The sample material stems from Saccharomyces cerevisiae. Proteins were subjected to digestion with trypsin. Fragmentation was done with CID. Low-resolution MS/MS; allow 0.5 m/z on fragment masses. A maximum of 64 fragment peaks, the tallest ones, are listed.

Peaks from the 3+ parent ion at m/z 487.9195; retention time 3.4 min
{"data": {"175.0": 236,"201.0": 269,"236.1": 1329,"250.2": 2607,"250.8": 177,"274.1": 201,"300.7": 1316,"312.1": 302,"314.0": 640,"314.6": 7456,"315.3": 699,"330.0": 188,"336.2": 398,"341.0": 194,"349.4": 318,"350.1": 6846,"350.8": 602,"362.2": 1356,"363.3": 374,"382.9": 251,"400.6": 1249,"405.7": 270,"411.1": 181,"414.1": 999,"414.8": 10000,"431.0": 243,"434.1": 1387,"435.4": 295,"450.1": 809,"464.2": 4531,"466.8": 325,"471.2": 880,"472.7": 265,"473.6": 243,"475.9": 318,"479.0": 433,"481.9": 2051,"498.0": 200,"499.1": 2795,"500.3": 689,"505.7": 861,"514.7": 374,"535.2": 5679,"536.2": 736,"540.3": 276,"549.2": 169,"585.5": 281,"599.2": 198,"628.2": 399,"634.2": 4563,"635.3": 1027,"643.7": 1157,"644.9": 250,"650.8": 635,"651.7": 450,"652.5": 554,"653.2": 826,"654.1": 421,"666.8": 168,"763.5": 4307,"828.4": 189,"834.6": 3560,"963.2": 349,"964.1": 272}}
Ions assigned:
y1 +R 175.0
y2 +V 274.1
y3 +C[Carbamidomethyl] 434.1
y4 +T 535.2
y5 +V 634.2
y6 +E 763.5
b1 +[iTRAQ8plex]-G 362.2
b2 +H 499.1
b2^2 250.2
b3 +E 628.2
b3^2 314.6
b4^2 +A 350.1
b5 +E 828.4
b5^2 414.8
b6^2 +V 464.2
b7^2 +T 514.7
b5-18^2 405.7
b7-18^2 505.7
a2 471.2
b1+i 363.3
b2+i 500.3
y4+i 536.2
y5+i 635.3
Leading candidate: [iTRAQ8plex]-GHEAEVTC[Carbamidomethyl]VR
Confidence: 0.99
Alternatives: none
Monoisotopic mass: 1460.7349 Da; Bonds covered: 9 of 9; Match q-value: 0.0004; Protein match: Elongator complex protein 2 (ELP2, P42935); Species: Saccharomyces cerevisiae; Neutral mass: 1460.737 Da; Order taken from the database: none